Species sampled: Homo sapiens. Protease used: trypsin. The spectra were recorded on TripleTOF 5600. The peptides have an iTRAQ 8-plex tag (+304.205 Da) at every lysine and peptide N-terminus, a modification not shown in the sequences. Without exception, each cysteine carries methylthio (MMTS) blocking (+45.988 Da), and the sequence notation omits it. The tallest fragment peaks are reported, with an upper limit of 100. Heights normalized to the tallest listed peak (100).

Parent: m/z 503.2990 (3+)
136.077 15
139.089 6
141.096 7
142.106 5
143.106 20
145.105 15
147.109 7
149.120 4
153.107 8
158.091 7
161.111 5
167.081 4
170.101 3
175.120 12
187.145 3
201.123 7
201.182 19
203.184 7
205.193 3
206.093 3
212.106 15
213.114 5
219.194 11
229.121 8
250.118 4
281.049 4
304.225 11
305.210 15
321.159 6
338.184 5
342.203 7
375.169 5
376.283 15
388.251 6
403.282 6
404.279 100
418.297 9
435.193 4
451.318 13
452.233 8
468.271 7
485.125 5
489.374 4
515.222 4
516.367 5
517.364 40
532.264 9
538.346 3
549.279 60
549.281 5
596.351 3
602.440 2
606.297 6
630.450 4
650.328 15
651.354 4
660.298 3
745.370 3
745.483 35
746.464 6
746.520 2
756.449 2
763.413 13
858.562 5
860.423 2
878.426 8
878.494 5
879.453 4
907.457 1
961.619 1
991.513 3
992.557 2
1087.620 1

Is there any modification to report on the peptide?
None.

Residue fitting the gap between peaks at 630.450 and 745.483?
A difference of 115.033 is observed; it matches aspartate (D), residue mass 115.027.

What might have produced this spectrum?
VILDLTPNYR
Conf.: secure

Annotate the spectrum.
404.279  b1
549.279  y4
517.364  b2
745.483  b4
136.077  immonium Y
650.328  y5
376.283  a1
763.413  y6
175.120  y1
229.121  internal-LD
452.233  y3
878.426  y7
342.203  internal-ILD
158.091  y1-NH3
201.123  internal-LD-CO
321.159  y2-NH3
375.169  internal-PNY
338.184  y2
858.562  b5
489.374  a2
435.193  y3-NH3
630.450  b3
991.513  y8
860.423  y7-H2O

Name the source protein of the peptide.
Amino acid transporter heavy chain SLC3A2 (SLC3A2, P08195), residues 304 to 313.

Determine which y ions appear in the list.
y1, y2, y3, y4, y5, y6, y7 and y8.

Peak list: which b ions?
b1, b2, b3, b4 and b5.

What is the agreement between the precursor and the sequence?
Error in ppm: +2.6 (calculated m/z 503.2977).